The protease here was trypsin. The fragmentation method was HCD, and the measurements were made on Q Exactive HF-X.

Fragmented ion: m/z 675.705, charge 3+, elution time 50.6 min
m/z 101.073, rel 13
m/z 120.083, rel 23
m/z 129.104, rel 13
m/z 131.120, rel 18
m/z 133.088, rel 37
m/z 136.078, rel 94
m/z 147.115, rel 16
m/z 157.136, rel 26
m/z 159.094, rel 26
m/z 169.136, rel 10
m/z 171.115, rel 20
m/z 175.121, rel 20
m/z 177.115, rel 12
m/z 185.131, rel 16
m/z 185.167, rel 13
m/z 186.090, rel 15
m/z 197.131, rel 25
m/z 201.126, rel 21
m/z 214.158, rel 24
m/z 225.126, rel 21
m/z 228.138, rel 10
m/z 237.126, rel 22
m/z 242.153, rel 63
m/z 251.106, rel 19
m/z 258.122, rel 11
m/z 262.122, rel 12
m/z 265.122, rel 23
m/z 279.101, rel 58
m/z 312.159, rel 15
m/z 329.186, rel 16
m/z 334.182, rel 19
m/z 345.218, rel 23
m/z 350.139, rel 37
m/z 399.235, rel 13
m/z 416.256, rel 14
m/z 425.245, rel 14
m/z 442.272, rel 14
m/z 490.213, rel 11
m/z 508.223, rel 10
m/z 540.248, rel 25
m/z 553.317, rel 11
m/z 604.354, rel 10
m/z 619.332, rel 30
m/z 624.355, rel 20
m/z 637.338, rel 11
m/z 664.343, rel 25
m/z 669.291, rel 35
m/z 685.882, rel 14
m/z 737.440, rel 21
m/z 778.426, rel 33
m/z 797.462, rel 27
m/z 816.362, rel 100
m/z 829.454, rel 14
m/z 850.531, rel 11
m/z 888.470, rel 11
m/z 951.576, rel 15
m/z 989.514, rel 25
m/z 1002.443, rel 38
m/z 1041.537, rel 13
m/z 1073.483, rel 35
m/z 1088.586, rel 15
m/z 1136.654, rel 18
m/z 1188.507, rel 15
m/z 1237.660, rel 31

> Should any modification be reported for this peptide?
No.

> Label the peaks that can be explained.
imm Y (136.078), b2 (242.153), y15++ (778.426), a2 (214.158), y3 (345.218), y7 (737.440), b2-NH3 (225.126), y6 (624.355), y11 (1136.654), y1 (147.115), a3 (329.186), y9 (951.576), y4 (416.256), y13++ (685.882), y1-H2O (129.104), a1 (101.073), b6-H2O (637.338), y8 (850.531), y5 (553.317), y12++ (604.354)

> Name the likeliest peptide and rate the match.
* QLDIGQYAGQTLIAHAPTK	firm, 99%
Another precursor seems to contribute: YDAWFESYDR (2+, m/z 676.29): y1 (175.121), b2 (279.101), b3 (350.139), y4 (540.248), y5 (669.291), y6 (816.362), y7 (1002.443), y8 (1073.483), y9 (1188.507)